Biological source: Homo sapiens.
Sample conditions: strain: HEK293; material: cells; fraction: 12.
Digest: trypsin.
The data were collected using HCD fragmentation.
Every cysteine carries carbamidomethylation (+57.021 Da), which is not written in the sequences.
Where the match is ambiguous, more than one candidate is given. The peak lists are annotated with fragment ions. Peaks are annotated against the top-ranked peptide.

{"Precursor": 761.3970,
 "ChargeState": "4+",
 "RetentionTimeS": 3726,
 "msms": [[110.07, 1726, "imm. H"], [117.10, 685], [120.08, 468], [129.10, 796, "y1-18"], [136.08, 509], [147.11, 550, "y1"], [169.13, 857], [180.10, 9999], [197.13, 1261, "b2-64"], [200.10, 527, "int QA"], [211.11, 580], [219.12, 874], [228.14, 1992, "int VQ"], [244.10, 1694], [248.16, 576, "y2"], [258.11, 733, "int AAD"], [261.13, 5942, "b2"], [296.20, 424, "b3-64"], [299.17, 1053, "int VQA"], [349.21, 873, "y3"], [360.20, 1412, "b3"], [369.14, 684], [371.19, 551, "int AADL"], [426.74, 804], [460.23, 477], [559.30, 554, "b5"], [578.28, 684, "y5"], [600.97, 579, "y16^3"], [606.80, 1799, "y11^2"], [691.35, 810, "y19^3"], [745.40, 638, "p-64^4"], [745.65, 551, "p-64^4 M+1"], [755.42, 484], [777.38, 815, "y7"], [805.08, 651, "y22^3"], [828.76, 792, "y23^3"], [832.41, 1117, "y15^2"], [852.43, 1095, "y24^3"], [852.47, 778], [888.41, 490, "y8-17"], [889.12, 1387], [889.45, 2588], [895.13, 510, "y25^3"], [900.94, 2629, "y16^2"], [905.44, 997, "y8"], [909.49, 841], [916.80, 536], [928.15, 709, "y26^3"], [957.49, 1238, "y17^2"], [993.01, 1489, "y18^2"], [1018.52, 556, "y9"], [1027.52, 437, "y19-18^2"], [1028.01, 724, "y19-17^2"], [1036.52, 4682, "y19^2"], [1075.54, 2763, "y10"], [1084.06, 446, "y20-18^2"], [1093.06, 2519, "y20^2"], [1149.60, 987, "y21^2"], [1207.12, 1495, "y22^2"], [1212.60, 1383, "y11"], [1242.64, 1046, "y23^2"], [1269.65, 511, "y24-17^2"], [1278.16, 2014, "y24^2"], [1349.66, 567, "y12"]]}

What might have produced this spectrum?
#1 LM[+15.9949]VQAADLLSAIHNSLHHGIQAQNDTTK (confidence 99%)